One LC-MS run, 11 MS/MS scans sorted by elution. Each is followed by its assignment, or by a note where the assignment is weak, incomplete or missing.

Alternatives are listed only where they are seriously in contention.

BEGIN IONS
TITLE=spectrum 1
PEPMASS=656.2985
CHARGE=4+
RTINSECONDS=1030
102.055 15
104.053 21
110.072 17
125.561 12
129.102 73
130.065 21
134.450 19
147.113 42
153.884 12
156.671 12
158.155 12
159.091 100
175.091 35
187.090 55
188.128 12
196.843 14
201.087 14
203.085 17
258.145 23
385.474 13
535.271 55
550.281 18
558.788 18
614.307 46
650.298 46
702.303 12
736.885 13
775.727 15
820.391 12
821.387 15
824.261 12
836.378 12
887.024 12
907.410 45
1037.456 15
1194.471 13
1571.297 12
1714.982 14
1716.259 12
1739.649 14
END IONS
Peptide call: TGKQESSRPGAQPSSGDDWDTSEAK selected as M+1 [90%]
Fragment ions:
147.113  y1 +K
535.271  y5
650.298  y6 +D
836.378  y7 +W
550.281  b11²⁺
614.307  b12²⁺ +Q
129.102  y1-H2O
102.055  imm E
159.091  imm W

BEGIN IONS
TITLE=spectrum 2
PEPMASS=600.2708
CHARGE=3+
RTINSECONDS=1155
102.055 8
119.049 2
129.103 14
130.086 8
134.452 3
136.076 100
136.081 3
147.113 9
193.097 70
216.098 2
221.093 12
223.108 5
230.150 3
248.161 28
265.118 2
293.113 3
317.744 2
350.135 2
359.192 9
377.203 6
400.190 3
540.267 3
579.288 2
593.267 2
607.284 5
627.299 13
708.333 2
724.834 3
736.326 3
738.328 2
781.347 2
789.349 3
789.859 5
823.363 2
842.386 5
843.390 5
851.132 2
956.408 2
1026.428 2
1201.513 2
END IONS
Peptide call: GYESRAYESQSYETK selected as M+1 [99%]
Fragment ions:
147.113  y1 +K
248.161  y2 +T
377.203  y3 +E
540.267  y4 +Y
627.299  y5 +S
842.386  y7 +SQ
724.834  y12²⁺
789.349  y13²⁺ +E
221.093  b2 +GY
350.135  b3 +E
593.267  b5 +SR
956.408  b8 +AYE
129.103  y1-H2O
130.086  y1-NH3
230.150  y2-H2O
359.192  y3-H2O
738.328  y6-NH3
1026.428  b9-NH3
193.097  a2
216.098  internal-SQ
265.118  internal-YE-CO
293.113  internal-YE
102.055  imm E
136.076  imm Y
843.390  y7 13C

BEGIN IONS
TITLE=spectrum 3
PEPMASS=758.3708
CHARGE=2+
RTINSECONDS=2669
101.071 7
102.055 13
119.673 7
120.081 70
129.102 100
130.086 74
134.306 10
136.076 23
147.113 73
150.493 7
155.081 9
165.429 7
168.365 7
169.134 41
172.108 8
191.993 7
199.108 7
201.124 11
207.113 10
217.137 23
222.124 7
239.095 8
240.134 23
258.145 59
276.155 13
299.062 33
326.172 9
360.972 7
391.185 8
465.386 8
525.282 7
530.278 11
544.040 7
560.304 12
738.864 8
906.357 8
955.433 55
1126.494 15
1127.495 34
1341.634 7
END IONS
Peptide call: LMERYFDGNLEK selected as M+1 [90%]
Fragment ions:
147.113  y1 +K
276.155  y2 +E
560.304  y5 +GNL
530.278  b4
955.433  b7 +YFD
1126.494  b9 +GN
129.102  y1-H2O
130.086  y1-NH3
258.145  y2-H2O
217.137  a2
102.055  imm E
120.081  imm F
136.076  imm Y
1127.495  b9 13C

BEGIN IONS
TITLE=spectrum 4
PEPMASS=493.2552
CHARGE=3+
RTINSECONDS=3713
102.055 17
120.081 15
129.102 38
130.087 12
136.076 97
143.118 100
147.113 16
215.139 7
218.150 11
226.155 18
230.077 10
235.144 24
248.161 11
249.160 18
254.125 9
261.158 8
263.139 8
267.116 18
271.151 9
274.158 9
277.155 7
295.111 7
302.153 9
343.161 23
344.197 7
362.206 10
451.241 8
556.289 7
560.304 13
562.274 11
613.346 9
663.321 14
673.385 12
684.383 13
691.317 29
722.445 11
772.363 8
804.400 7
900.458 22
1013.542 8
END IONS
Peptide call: [+57.0215]-IMYLSEAYFRK [70%]
Fragment ions:
147.113  y1 +K
613.346  y4 +YFR
684.383  y5 +A
900.458  y7 +SE
1013.542  y8 +L
302.153  b2 +[+57.0215]-IM
129.102  y1-H2O
130.087  y1-NH3
143.118  a1
274.158  a2
249.160  internal-YL-CO
267.116  internal-MY-CO
277.155  internal-YL
295.111  internal-MY
102.055  imm E
120.081  imm F
136.076  imm Y

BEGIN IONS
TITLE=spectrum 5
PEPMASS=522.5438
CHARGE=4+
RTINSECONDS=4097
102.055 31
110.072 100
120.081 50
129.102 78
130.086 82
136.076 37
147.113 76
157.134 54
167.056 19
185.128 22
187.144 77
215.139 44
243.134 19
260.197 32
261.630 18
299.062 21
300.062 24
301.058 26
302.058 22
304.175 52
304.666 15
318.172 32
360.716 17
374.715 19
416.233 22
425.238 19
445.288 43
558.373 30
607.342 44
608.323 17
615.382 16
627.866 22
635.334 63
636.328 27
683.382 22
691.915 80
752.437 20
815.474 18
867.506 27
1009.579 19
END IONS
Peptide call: HRNGGLITLEELHQQVLK selected as M+2 [90%]
Fragment ions:
147.113  y1 +K
260.197  y2 +L
615.382  y5 +QQV
752.437  y6 +H
261.630  b5²⁺
635.334  b6 +L
318.172  b6²⁺
374.715  b7²⁺ +I
425.238  b8²⁺ +T
129.102  y1-H2O
130.086  y1-NH3
416.233  b8-H2O²⁺
607.342  a6
102.055  imm E
110.072  imm H

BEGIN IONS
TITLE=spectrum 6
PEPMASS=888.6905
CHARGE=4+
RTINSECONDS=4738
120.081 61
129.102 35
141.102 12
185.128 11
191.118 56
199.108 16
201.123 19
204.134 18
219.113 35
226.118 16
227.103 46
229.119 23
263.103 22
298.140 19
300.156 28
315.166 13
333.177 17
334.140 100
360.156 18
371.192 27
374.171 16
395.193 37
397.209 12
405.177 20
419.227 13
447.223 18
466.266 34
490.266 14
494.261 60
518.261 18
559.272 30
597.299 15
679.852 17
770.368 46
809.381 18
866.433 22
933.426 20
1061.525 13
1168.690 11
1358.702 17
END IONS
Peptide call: AFDLAPPEAVPQQKDPDPEFPTVKYPNPEEGK selected as M+1 [90%]
Fragment ions:
204.134  y2 +GK
333.177  y3 +E
559.272  y5 +PE
770.368  y7 +PN
933.426  y8 +Y
1061.525  y9 +K
1358.702  y12 +PTV
679.852  y12²⁺
866.433  y15²⁺ +PEF
219.113  b2 +AF
334.140  b3 +D
447.223  b4 +L
518.261  b5 +A
129.102  y1-H2O
315.166  y3-H2O
597.299  b6-H2O
191.118  a2
419.227  a4
490.266  a5
185.128  internal-LA
199.108  internal-PT
201.123  internal-TV
226.118  internal-PQ
227.103  internal-PE
229.119  internal-DL
263.103  internal-FD
298.140  internal-PEA
300.156  internal-DLA
374.171  internal-PEF
395.193  internal-APPE
397.209  internal-DLAP
494.261  internal-PPEAV
120.081  imm F

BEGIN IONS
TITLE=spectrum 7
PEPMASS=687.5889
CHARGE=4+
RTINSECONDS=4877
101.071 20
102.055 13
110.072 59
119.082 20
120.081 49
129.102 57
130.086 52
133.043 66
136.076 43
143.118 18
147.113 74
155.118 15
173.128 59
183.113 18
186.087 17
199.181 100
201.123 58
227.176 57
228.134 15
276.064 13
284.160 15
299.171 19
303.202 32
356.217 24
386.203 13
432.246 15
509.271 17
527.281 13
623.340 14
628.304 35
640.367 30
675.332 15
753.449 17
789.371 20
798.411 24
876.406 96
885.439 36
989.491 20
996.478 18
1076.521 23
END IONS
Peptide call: LSTC[+57.0215]DLC[+57.0215]EIARNSVLQSGLSHQEK selected as M+2 [60%]
Fragment ions:
147.113  y1 +K
628.304  y5
798.411  y7 +GL
885.439  y8 +S
201.123  b2 +LS
129.102  y1-H2O
130.086  y1-NH3
386.203  y3-H2O
996.478  y9-NH3
183.113  b2-H2O
284.160  b3-H2O
173.128  a2
101.071  imm Q
102.055  imm E
110.072  imm H
133.043  imm C(cam)

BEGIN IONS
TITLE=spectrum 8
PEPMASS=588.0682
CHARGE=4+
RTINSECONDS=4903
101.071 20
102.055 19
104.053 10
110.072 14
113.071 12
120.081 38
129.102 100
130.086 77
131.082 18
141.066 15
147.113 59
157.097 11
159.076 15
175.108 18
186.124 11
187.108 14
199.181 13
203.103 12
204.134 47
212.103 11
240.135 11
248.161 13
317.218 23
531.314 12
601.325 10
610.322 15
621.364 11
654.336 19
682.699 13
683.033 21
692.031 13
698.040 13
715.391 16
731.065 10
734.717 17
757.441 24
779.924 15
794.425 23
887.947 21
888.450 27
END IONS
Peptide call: GTAVAIC[+57.0215]RRLGIFGDTEDVLGK selected as M+1 [90%]
Fragment ions:
147.113  y1 +K
204.134  y2 +G
317.218  y3 +L
531.314  y5 +DV
159.076  b2 +GT
794.425  b15²⁺
734.717  b21³⁺
129.102  y1-H2O
130.086  y1-NH3
186.124  y2-H2O
187.108  y2-NH3
141.066  b2-H2O
212.103  b3-H2O
131.082  a2
102.055  imm E
120.081  imm F

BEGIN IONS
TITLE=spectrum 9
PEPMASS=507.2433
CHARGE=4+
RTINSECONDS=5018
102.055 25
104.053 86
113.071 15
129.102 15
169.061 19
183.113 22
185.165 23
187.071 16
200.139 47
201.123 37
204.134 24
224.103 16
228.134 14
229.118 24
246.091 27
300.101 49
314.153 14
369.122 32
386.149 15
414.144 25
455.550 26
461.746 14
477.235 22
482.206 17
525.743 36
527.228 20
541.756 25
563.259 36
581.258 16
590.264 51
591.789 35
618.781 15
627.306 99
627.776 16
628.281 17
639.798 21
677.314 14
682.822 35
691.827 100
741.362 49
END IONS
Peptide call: EGMNIVEAMERFGSRN[+0.9840]GK [85%]
Fragment ions:
204.134  y2 +GK
461.746  y8²⁺
591.789  y10²⁺ +ME
627.306  y11²⁺ +A
691.827  y12²⁺ +E
741.362  y13²⁺ +V
187.071  b2 +EG
129.102  y1-H2O
682.822  y12-H2O²⁺
169.061  b2-H2O
300.101  b3-H2O
414.144  b4-H2O
527.228  b5-H2O
102.055  a1
200.139  internal-NI-CO
201.123  internal-VE-CO
228.134  internal-NI
229.118  internal-VE
246.091  internal-MN
104.053  imm M

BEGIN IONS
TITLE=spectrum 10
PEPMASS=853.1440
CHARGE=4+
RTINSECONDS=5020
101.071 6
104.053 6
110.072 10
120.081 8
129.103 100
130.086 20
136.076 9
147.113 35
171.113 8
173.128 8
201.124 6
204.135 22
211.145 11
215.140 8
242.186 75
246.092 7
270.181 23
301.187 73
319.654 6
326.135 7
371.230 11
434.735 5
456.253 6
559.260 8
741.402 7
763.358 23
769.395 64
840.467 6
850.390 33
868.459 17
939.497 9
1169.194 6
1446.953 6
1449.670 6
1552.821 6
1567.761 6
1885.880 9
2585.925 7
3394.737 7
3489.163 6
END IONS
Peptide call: NRNSSPLVASSLENMDMNPEC[+57.0215]LVSPC[+57.0215]C[+57.0215]AKK selected as M+1 [60%]
Fragment ions:
147.113  y1 +K
763.358  y6
850.390  y7 +S
559.260  b5
769.395  b7 +PL
868.459  b8 +V
434.735  b8²⁺
939.497  b9 +A
129.103  y1-H2O
130.086  y1-NH3
319.654  b6-H2O²⁺
741.402  a7
840.467  a8
371.230  internal-LVAS
104.053  imm M

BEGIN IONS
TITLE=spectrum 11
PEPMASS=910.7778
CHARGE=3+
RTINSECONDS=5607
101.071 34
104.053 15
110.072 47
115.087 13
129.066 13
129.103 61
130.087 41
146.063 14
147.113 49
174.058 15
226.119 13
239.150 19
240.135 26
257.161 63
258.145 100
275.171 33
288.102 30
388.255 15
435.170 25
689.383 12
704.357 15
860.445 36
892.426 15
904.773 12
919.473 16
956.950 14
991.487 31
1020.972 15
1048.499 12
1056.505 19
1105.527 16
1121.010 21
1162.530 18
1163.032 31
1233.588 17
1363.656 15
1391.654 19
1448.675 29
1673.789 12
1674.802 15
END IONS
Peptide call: [+43.0058]-MNFLRGVMGGQSAGPQHTEAETIQK [30%]
Fragment ions:
147.113  y1 +K
275.171  y2 +Q
388.255  y3 +I
689.383  y6 +AET
919.473  y8 +TE
956.950  b18²⁺
129.103  y1-H2O
130.087  y1-NH3
257.161  y2-H2O
258.145  y2-NH3
1163.032  b22-H2O²⁺
904.773  precursor-H2O³⁺
226.119  internal-AGP
101.071  imm Q
104.053  imm M
110.072  imm H

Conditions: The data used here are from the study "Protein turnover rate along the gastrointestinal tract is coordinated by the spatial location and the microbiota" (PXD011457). Species of origin: Mus musculus. Conditions of this sample: fraction: SAX fraction pH 3. Digestion protease: trypsin. The fragmentation method was HCD.